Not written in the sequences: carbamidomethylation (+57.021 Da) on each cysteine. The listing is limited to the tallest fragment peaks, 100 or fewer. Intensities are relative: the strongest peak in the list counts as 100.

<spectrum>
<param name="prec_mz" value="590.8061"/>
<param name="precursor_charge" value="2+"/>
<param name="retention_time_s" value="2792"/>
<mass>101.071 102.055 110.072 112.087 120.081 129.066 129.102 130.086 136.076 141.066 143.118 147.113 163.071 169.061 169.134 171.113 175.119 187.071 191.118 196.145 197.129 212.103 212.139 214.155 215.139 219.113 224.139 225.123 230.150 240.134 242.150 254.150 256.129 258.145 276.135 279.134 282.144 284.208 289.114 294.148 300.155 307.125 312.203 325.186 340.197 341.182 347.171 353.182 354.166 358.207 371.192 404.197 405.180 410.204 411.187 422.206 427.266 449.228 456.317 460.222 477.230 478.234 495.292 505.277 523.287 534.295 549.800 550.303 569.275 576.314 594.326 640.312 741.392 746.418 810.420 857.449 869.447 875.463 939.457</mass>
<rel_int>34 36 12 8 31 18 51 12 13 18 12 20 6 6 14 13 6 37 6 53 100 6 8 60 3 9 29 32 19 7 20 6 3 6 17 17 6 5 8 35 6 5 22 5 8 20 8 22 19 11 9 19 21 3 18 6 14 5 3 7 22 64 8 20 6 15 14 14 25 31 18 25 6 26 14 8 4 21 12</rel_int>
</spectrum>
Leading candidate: QLEGLAFQM[Oxidation]K
Probability correct: 99%
Molecular formula: C52H85N13O16S | Calculated monoisotopic mass: 1179.5958 Da | Error: +1.6 ppm | Explained intensity: 53% | From protein: Apolipoprotein A-IV (APOA4, F6RZ27) | Species: Equus caballus
Fragment assignments: 101.07 = a1, 102.06 = immonium E, 120.08 = immonium F, 129.10 = y1-H2O, 130.09 = y1-NH3, 147.11 = y1, 214.16 = a2, 224.14 = b2-H2O, 225.12 = b2-NH3, 230.15 = y2-CH4SO, 242.15 = b2, 282.14 = int LEG-H2O, 294.15 = y2, 300.16 = int LEG, 347.17 = int AFQ, 353.18 = b3-H2O, 354.17 = b3-NH3, 358.21 = y3-CH4SO, 371.19 = b3, 404.20 = y3-H2O, 405.18 = y3-NH3, 410.20 = b4-H2O, 411.19 = b4-NH3, 422.21 = y3, 505.28 = y4-CH4SO, 523.29 = b5-H2O, 569.28 = y4, 576.31 = y5-CH4SO, 594.33 = b6-H2O, 640.31 = y5, 741.39 = b7-H2O, 746.42 = y7-CH4SO, 810.42 = y7, 869.45 = b8-H2O, 875.46 = y8-CH4SO, 939.46 = y8

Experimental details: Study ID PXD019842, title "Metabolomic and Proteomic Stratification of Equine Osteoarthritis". The sample originates from Equus caballus. Sample details: material: synovial fluid; extract: ProteoMiner depleted. The protease here was trypsin. Spectrometer: Q Exactive.